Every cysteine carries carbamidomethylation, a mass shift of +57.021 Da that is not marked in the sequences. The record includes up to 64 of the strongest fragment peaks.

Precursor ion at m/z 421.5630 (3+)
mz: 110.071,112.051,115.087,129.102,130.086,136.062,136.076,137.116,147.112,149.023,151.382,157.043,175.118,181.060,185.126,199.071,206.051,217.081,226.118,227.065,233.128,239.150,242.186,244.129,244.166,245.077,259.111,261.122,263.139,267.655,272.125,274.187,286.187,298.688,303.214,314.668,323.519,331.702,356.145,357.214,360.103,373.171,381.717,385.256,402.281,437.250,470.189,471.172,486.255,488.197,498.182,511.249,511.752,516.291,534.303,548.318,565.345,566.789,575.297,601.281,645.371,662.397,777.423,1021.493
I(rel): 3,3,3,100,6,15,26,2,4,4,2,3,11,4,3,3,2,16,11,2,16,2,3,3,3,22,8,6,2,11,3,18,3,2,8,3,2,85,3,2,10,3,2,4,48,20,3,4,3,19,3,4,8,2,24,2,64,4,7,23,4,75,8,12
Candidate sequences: {"LKDEDPYVRK": "secure"}
Mods: none
Calculated mass: 1261.6667 Da
Backbone bonds with an ion: 9 of 9
Labelled peaks:
129.102 y1-H2O
130.086 y1-NH3
136.076 Imm-Y
147.112 y1
217.081 int(DE-CO)
227.065 int(DE-H2O)
233.128 int(PY-CO)
242.186 b2
244.129 int(KD)
245.077 int(DE)
261.122 int(PY)
263.139 int(YV)
286.187 y2-NH3
303.214 y2
331.702 y5++
357.214 b3
360.103 int(DED)
373.171 int(KDE)
385.256 y3-NH3
402.281 y3
486.255 b4
488.197 int(KDED)
511.249 y8++
516.291 int(PYVR)
548.318 y4-NH3
565.345 y4
566.789 y9-NH3++
575.297 y9++
601.281 b5
645.371 y5-NH3
662.397 y5
777.423 y6
1021.493 y8

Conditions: Sample origin: Homo sapiens. The fragmentation method was HCD.